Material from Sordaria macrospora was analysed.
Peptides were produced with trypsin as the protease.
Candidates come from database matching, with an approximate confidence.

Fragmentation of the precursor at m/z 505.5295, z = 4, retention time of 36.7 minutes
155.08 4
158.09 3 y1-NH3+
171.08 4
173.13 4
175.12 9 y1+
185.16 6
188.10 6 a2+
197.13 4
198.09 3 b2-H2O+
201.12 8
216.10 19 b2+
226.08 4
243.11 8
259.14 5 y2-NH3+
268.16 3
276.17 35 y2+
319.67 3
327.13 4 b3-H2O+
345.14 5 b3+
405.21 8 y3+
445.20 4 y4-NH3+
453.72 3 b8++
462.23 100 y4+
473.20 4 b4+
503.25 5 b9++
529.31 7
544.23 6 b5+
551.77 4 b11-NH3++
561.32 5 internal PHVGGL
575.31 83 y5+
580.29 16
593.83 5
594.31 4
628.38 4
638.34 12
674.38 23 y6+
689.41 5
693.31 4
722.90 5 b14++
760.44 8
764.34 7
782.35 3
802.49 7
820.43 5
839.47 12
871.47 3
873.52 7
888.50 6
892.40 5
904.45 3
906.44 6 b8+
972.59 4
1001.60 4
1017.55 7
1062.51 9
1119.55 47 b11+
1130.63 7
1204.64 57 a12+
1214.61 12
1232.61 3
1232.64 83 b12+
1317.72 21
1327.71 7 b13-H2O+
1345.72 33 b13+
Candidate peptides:
1. NTEQAKPHVGGLIVIGETR [very high]
Mods: none
Molecular formula: C87H147N27O28
Matched intensity: 71%
Bond coverage: 14 of 18
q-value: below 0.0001
Source protein: DNA damage-binding protein 1 (SMACR_04731, A0A8S8ZEN6)
Residues: 249-267
Protein's organism: Sordaria macrospora
Measured neutral mass: 2018.089 Da
Order not fixed by the main ion series: N1-T2, K6-H8
Looks chimeric with: LGPNVSIGPR, charge 2, m/z 505.29; its peaks: b3+ 268.16, y5+ 529.31, y6+ 628.38, y8+ 839.47